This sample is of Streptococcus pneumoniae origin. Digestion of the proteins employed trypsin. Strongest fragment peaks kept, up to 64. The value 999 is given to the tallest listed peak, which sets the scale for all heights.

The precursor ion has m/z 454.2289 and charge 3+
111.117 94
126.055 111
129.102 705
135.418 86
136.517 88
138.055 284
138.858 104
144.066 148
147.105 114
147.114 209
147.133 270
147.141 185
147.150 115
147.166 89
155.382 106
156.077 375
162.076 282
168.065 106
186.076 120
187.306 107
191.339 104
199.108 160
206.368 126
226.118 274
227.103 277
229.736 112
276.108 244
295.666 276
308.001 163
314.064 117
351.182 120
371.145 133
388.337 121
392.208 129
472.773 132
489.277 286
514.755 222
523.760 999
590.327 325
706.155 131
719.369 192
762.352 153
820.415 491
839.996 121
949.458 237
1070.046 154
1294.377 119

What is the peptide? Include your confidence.
ADKPETETGKER, very high

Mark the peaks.
295.666 [y5(2+)]; 351.182 [y6-H2O(2+)]; 392.208 [y10(3+)]; 489.277 [y4]; 514.755 [y9-H2O(2+)]; 523.760 [y9(2+)]; 590.327 [y5]; 719.369 [y6]; 820.415 [y7]; 949.458 [y8]